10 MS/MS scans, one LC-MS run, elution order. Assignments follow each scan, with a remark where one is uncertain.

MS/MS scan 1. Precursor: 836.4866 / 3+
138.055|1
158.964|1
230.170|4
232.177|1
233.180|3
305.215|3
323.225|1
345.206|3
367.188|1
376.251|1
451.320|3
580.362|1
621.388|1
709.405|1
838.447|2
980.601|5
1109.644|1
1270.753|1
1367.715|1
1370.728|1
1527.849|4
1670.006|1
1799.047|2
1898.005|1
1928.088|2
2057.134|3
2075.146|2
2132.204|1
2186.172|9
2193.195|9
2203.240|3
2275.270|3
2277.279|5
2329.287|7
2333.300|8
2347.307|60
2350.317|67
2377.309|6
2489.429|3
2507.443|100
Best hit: [TMTpro]-AGK[TMTpro]DEQK[TMTpro]EEEK[TMTpro] - high
PTMs: a TMTpro tag on the N-terminus, a TMTpro tag on K3, a TMTpro tag on K7 and a TMTpro tag on K11; Monoisotopic mass: 2506.4385 Da; Residues the ladder does not order: G2-D4
Annotated peaks: 305.22 = tag ion | 376.25 = b1 | 451.32 = y1 | 580.36 = y2 | 709.41 = y3 | 838.45 = y4 | 980.60 = b4 | 1109.64 = b5 | 1270.75 = y5 | 1527.85 = y7 | 1670.01 = b7 | 1799.05 = b8 | 1928.09 = b9 | 2057.13 = b10 | 2132.20 = y10 | 2507.44 = prec

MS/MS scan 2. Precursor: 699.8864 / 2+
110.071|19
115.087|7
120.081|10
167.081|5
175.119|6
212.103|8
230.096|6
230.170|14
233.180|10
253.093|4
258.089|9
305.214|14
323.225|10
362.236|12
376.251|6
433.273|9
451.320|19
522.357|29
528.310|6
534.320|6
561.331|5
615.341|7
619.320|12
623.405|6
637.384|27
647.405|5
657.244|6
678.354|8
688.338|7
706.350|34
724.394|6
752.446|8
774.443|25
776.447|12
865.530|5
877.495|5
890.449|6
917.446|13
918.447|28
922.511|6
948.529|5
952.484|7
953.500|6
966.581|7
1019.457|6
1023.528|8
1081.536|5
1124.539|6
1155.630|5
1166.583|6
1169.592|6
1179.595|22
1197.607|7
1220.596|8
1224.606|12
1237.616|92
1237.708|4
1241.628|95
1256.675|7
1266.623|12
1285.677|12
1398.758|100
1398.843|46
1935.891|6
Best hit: [TMTpro]-AAGGYQTITGR - high
PTMs: a TMTpro tag on the N-terminus; Monoisotopic mass: 1397.7588 Da; Residues the ladder does not order: Q6-T7, I8-G10
Annotated peaks: 175.12 = y1 | 305.21 = tag ion | 376.25 = b1 | 561.33 = b4 | 724.39 = b5 | 952.48 = y9 | 953.50 = b7 | 1023.53 = y10 | 1398.76 = prec
Likely also present: [TMTpro]-QTIETAK[TMTpro], 2+, precursor 699.93. Ions: 451.32 = y1 | 522.36 = y2 | 534.32 = b2 | 623.41 = y3 | 647.41 = b3 | 752.45 = y4 | 776.45 = b4 | 865.53 = y5 | 877.50 = b5 | 948.53 = b6 | 966.58 = y6

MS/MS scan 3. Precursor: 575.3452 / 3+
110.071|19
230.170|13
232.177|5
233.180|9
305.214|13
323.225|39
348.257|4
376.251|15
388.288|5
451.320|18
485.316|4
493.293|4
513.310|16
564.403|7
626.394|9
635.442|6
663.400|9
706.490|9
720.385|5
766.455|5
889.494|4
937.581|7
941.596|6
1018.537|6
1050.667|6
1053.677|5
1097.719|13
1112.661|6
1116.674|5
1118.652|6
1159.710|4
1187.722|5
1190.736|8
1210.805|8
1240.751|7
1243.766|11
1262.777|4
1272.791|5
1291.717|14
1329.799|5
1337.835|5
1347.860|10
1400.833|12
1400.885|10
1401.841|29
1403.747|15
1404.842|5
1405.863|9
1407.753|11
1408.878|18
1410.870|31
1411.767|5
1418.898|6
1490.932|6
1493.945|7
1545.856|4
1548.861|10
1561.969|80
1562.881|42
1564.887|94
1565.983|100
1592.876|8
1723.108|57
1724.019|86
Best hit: [TMTpro]-STLGPEEVRK[TMTpro] - high
PTMs: a TMTpro tag on the N-terminus and a TMTpro tag on K10; Monoisotopic mass: 1723.0125 Da; Residues the ladder does not order: S1-T2, P5-E6, V8-R9
Annotated peaks: 305.21 = tag ion | 451.32 = y1 | 493.29 = b2 | 663.40 = b4 | 706.49 = y3 | 889.49 = b6 | 1018.54 = b7 | 1118.65 = y7 | 1724.02 = prec

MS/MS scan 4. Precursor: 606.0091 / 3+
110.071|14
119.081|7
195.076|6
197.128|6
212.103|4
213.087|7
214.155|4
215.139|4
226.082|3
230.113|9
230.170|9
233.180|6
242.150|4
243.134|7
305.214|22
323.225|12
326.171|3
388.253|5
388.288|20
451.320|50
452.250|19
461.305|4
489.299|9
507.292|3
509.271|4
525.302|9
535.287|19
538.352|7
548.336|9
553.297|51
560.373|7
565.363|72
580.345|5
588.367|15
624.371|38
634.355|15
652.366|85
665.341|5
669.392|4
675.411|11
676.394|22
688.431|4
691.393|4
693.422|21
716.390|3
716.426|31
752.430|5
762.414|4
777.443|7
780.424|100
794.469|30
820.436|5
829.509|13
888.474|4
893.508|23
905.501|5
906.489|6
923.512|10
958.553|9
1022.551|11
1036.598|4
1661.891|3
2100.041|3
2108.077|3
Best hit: [TMTpro]-M[Oxidation]TVQLETQNK[TMTpro] - very high
PTMs: a TMTpro tag on the N-terminus, oxidation on M1 and a TMTpro tag on K10; Monoisotopic mass: 1815.0057 Da; Residues the ladder does not order: none
Annotated peaks: 212.10 = internal TQ-H2O | 214.16 = internal QL-CO | 215.14 = internal LE-CO | 230.11 = internal TQ | 242.15 = internal QL | 243.13 = internal LE | 305.21 = tag ion | 451.32 = y1 | 452.25 = b1 | 489.30 = b2-CH4SO | 525.30 = a2 | 535.29 = b2-H2O | 548.34 = y2-NH3 | 553.30 = b2 | 565.36 = y2 | 588.37 = b3-CH4SO | 624.37 = a3 | 634.36 = b3-H2O | 652.37 = b3 | 675.41 = y3-H2O | 676.39 = y3-NH3 | 693.42 = y3 | 716.43 = b4-CH4SO | 752.43 = a4 | 762.41 = b4-H2O | 777.44 = y4-NH3 | 780.42 = b4 | 794.47 = y4 | 829.51 = b5-CH4SO | 893.51 = b5 | 905.50 = y5-H2O | 906.49 = y5-NH3 | 923.51 = y5 | 958.55 = b6-CH4SO | 1022.55 = b6 | 1036.60 = y6

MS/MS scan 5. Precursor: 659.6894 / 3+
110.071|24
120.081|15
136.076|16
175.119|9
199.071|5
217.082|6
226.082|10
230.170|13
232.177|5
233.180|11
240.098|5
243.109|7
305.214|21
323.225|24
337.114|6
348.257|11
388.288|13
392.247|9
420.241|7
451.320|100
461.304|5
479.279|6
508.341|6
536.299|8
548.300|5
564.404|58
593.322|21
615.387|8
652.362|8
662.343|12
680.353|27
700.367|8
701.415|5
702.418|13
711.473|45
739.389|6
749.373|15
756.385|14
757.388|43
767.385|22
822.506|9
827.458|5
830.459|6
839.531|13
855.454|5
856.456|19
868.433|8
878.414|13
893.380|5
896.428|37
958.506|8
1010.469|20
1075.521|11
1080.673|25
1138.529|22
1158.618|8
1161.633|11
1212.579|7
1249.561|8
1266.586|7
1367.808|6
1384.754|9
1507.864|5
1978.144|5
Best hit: [TMTpro]-SSNSSENQQFLK[TMTpro] - very high
PTMs: a TMTpro tag on the N-terminus and a TMTpro tag on K12; Monoisotopic mass: 1976.0460 Da; Residues the ladder does not order: none
Annotated peaks: 120.08 = Imm-F | 199.07 = internal SE-H2O | 217.08 = internal SE | 243.11 = internal NQ | 305.21 = tag ion | 392.25 = b1 | 451.32 = y1 | 479.28 = b2 | 564.40 = y2 | 593.32 = b3 | 652.36 = a4 | 662.34 = b4-H2O | 680.35 = b4 | 711.47 = y3 | 739.39 = a5 | 749.37 = b5-H2O | 767.39 = b5 | 822.51 = y4-NH3 | 839.53 = y4 | 868.43 = a6 | 878.41 = b6-H2O | 896.43 = b6 | 1010.47 = b7 | 1138.53 = b8 | 1249.56 = b9-NH3 | 1266.59 = b9

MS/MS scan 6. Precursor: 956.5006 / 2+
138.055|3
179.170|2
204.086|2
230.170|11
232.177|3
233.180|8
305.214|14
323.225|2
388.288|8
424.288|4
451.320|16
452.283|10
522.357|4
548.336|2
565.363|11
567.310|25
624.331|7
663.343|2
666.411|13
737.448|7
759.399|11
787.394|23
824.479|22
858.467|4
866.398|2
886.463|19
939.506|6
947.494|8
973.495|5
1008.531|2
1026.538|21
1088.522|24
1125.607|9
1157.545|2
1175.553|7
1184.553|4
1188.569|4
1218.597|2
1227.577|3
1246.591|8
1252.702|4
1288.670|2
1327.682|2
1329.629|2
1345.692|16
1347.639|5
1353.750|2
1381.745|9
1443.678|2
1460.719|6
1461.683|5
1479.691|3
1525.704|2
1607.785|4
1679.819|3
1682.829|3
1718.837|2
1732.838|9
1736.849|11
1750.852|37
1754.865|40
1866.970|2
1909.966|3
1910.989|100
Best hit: [TMTpro]-FDGYVSDSATNK[TMTpro] - very high
PTMs: a TMTpro tag on the N-terminus and a TMTpro tag on K12; Monoisotopic mass: 1910.9871 Da; Residues the ladder does not order: none
Annotated peaks: 305.21 = tag ion | 424.29 = a1 | 451.32 = y1 | 452.28 = b1 | 548.34 = y2-NH3 | 565.36 = y2 | 567.31 = b2 | 624.33 = b3 | 666.41 = y3 | 737.45 = y4 | 759.40 = a4 | 787.39 = b4 | 824.48 = y5 | 858.47 = a5 | 886.46 = b5 | 939.51 = y6 | 947.49 = prec-H2O++ | 973.50 = b6 | 1008.53 = y7-H2O | 1026.54 = y7 | 1088.52 = b7 | 1125.61 = y8 | 1157.55 = b8-H2O | 1175.55 = b8 | 1218.60 = a9 | 1246.59 = b9 | 1288.67 = y9 | 1327.68 = y10-H2O | 1329.63 = b10-H2O | 1345.69 = y10 | 1347.64 = b10 | 1443.68 = b11-H2O | 1460.72 = y11 | 1461.68 = b11

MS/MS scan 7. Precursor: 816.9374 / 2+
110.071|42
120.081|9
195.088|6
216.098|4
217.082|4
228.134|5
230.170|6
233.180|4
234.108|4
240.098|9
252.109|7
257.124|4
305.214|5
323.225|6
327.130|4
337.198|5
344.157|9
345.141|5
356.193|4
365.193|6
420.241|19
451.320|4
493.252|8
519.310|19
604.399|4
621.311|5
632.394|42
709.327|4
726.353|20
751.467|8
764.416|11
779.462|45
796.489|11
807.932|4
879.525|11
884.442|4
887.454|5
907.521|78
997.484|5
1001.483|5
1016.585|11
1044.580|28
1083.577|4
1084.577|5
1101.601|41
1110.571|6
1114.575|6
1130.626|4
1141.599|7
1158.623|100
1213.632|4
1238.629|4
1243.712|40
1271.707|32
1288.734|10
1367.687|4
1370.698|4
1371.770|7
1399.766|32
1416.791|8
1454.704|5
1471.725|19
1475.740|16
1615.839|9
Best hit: [TMTpro]-DVLFQHGGIQQS - very high
PTMs: a TMTpro tag on the N-terminus; Monoisotopic mass: 1631.8592 Da; Residues the ladder does not order: none
Annotated peaks: 110.07 = Imm-H | 120.08 = Imm-F | 195.09 = internal HG | 216.10 = y2-H2O | 217.08 = y2-NH3 | 228.13 = internal GGI | 234.11 = y2 | 252.11 = internal HGG | 257.12 = internal QQ | 305.21 = tag ion | 344.16 = y3-H2O | 345.14 = y3-NH3 | 356.19 = internal GGIQ | 365.19 = internal HGGI | 420.24 = b1 | 519.31 = b2 | 604.40 = a3 | 632.39 = b3 | 709.33 = y7-NH3 | 726.35 = y7 | 751.47 = a4 | 764.42 = b11++ | 779.46 = b4 | 807.93 = prec-H2O++ | 879.53 = a5 | 907.52 = b5 | 1001.48 = y9 | 1016.59 = a6 | 1044.58 = b6 | 1084.58 = b7-NH3 | 1101.60 = b7 | 1130.63 = a8 | 1141.60 = b8-NH3 | 1158.62 = b8 | 1213.63 = y11 | 1243.71 = a9 | 1271.71 = b9 | 1371.77 = a10 | 1399.77 = b10

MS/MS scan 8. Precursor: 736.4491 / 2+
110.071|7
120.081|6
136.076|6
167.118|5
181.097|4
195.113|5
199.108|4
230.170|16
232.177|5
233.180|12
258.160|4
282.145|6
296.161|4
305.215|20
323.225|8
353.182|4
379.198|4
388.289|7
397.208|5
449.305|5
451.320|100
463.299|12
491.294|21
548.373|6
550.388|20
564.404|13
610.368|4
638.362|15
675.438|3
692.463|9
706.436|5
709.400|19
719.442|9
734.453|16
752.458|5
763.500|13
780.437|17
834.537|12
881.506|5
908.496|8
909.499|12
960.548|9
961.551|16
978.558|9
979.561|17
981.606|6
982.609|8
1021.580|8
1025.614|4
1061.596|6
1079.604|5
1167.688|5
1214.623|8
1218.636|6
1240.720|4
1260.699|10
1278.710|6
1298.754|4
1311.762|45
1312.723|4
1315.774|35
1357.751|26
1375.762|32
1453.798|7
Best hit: [TMTpro]-WFAAQLK[TMTpro] - very high
PTMs: a TMTpro tag on the N-terminus and a TMTpro tag on K7; Monoisotopic mass: 1470.8844 Da; Residues the ladder does not order: none
Annotated peaks: 120.08 = Imm-F | 305.22 = tag ion | 451.32 = y1 | 463.30 = a1 | 491.29 = b1 | 564.40 = y2 | 610.37 = a2 | 638.36 = b2 | 675.44 = y3-NH3 | 692.46 = y3 | 709.40 = b3 | 763.50 = y4 | 780.44 = b4 | 834.54 = y5 | 908.50 = b5 | 981.61 = y6 | 1021.58 = b6

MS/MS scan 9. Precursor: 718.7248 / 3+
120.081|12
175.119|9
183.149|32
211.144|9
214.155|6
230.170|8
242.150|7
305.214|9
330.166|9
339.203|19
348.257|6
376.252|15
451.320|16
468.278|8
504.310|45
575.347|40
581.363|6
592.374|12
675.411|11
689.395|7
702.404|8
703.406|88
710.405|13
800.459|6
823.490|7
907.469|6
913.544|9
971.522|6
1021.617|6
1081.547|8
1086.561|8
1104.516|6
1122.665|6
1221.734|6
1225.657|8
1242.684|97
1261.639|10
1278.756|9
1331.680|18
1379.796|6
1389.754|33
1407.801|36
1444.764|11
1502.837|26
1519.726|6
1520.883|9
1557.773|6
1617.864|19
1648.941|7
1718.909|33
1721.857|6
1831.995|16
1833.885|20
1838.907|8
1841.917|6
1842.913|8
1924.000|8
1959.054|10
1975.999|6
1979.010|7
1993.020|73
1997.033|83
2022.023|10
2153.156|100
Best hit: [TMTpro]-YGAM[Oxidation]FQEQLMALK[TMTpro] - very low or [TMTpro]-YGAMFQEQLM[Oxidation]ALK[TMTpro] - very low
Positional isomers that this scan does not fully resolve.
Annotated peaks under the best match: 120.08 = Imm-F | 305.21 = tag ion | 451.32 = y1 | 468.28 = b1 | 504.31 = y6++ | 1519.73 = b10

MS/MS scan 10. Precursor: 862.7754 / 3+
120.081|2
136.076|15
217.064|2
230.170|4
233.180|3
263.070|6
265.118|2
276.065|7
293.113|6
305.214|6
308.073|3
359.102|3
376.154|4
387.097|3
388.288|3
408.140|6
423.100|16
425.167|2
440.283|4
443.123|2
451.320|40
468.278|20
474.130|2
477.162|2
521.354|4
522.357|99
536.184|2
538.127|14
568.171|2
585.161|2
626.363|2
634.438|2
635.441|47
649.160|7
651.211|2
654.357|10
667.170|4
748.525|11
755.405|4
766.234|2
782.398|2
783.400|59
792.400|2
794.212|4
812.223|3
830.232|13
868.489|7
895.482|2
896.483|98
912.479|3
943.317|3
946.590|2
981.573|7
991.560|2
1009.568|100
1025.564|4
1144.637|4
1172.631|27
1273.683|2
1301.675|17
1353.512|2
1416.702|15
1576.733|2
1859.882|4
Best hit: [TMTpro]-YWELIYEDC[Carbamidomethyl]M[Oxidation]DLIAK[TMTpro] - very high
PTMs: a TMTpro tag on the N-terminus, carbamidomethylation on C9, oxidation on M10 and a TMTpro tag on K15; Monoisotopic mass: 2585.3043 Da; Residues the ladder does not order: M10-D11
Annotated peaks: 136.08 = Imm-Y | 263.07 = internal M[Oxidation]D | 265.12 = internal YE-CO | 276.07 = internal DC[Carbamidomethyl] | 293.11 = internal YE | 305.21 = tag ion | 308.07 = internal C[Carbamidomethyl]M[Oxidation] | 376.15 = internal M[Oxidation]DL | 408.14 = internal YED | 423.10 = internal DC[Carbamidomethyl]M[Oxidation] | 440.28 = a1 | 451.32 = y1 | 468.28 = b1 | 522.36 = y2 | 536.18 = internal C[Carbamidomethyl]M[Oxidation]DL | 538.13 = internal DC[Carbamidomethyl]M[Oxidation]D | 568.17 = internal YEDC[Carbamidomethyl] | 626.36 = a2 | 635.44 = y3 | 654.36 = b2 | 748.53 = y4 | 755.41 = a3 | 783.40 = b3 | 868.49 = a4 | 896.48 = b4 | 946.59 = y6-CH4SO | 981.57 = a5 | 991.56 = b5-H2O | 1009.57 = b5 | 1144.64 = a6 | 1172.63 = b6 | 1273.68 = a7 | 1301.68 = b7 | 1416.70 = b8 | 1576.73 = b9

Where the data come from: Sample organism: Rattus norvegicus. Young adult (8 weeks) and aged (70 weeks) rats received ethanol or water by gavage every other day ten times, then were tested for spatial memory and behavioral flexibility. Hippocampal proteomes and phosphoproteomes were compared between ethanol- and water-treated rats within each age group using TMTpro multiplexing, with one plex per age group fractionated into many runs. Experimental condition: material: hippocampus; time: aged (70 weeks old at start); tmt mix: ethanol gavage and water gavage rats; fraction: 1. Protein digestion was performed with trypsin. For these measurements the instrument was Q Exactive HF.